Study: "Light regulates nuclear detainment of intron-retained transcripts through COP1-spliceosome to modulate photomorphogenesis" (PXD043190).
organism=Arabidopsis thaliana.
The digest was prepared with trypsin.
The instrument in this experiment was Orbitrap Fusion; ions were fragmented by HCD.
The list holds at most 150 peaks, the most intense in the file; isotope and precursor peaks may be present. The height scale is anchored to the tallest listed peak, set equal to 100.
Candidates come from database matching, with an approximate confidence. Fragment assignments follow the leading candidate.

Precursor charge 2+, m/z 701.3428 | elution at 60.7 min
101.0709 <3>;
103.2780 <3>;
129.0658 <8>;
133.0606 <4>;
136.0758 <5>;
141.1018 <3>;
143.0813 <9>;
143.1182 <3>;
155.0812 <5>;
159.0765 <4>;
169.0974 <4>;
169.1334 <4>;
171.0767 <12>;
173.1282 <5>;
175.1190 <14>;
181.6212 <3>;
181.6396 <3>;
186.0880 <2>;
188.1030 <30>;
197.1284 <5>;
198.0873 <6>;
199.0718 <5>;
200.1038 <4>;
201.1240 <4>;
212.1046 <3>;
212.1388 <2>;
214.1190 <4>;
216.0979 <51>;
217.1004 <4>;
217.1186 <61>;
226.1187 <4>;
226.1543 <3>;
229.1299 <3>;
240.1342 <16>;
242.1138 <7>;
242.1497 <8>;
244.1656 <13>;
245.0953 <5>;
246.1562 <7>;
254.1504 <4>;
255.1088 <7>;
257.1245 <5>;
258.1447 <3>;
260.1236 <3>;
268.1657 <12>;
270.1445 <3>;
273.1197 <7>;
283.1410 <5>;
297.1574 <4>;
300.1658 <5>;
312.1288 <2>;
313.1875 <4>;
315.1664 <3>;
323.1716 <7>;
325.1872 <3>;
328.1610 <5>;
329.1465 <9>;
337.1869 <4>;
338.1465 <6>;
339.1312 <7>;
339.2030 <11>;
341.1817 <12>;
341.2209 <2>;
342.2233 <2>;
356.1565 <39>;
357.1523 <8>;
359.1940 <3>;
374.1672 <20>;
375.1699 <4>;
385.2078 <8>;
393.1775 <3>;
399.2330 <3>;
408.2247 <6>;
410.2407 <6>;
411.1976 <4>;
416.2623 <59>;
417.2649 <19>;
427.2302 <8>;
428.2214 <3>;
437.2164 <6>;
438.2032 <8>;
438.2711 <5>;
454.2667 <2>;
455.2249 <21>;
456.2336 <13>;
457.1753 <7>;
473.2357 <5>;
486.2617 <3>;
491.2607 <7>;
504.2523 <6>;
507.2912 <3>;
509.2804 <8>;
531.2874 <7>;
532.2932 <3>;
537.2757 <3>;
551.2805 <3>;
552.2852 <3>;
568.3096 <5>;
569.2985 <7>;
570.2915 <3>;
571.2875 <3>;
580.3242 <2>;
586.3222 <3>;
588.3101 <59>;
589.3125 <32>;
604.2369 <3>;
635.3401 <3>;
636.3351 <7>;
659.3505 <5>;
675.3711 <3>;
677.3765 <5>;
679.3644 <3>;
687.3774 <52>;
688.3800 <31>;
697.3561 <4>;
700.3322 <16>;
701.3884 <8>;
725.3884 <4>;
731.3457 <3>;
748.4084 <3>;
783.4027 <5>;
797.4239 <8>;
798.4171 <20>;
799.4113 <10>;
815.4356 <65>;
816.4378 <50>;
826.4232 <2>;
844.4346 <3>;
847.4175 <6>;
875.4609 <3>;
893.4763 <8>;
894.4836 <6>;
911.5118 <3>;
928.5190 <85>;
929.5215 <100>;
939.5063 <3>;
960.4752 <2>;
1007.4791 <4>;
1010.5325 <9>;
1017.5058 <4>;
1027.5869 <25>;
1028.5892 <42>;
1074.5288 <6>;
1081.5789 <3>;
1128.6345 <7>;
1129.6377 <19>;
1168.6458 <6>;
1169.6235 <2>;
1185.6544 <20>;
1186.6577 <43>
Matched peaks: 244.1656 y2 +PK; 359.1940 y3 +D; 1017.5058 y9; 1074.5288 y10 +G; 129.0658 b2 +GA; 200.1038 b3 +A; 257.1245 b4 +G; 328.1610 b5 +A; 226.1543 y2-18; 341.1817 y3-18; 636.3351 y6-64; 783.4027 y7-64; 1010.5325 y10-64; 537.2757 b8-18; 101.0709 a2; 229.1299 a4; 300.1658 a5
Best candidate: GAAGAGGLFPM[Oxidation]PDPK
Confidence in the match: 0.90
Error: -3.4 ppm; Matched intensity: 6%; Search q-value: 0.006; Observed mass: 1400.671 Da; Residues the ladder does not order: G1-A2, G7-P12, P14-K15